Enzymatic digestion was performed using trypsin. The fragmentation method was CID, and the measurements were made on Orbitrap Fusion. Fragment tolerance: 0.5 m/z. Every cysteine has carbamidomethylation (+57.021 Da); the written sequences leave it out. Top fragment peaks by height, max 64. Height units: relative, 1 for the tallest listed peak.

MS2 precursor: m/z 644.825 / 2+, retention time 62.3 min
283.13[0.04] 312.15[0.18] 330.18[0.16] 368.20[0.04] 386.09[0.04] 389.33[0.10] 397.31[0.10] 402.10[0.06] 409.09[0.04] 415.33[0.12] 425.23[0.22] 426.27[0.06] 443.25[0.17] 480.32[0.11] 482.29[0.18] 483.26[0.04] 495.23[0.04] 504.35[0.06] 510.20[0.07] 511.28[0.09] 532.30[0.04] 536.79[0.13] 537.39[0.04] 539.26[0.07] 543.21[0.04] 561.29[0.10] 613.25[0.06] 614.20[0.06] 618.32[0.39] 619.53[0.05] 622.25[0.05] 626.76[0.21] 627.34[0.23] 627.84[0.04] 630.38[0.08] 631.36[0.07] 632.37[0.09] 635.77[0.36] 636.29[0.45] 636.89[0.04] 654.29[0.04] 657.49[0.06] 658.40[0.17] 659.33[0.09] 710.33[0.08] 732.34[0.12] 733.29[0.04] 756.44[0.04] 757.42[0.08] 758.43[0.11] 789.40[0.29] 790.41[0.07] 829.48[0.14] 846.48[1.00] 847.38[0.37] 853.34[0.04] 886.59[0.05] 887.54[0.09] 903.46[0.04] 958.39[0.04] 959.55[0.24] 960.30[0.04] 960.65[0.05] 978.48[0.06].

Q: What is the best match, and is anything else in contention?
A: ESLLGGNGGDTLR, 0.99

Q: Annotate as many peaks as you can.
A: b3-H2O (312.15); b3 (330.18); y3 (389.33); b4-H2O (425.23); b4 (443.25); y10^2 (480.32); b5-H2O (482.29); y4 (504.35); y11^2 (536.79); b6-H2O (539.26); y5-H2O (543.21); y5 (561.29); y6 (618.32); precursor-H2O^2 (636.29); b7-NH3 (654.29); b8-H2O (710.33); y7 (732.34); y7+i (733.29); a9 (757.42); y8 (789.40); y8+i (790.41); y9-NH3 (829.48); y9 (846.48); y9+i (847.38); y10 (959.55)

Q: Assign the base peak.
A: That peak, m/z 846.48, is y9: the last 9 residues (GGNGGDTLR), charge 1+.

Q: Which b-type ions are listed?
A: b3 and b4.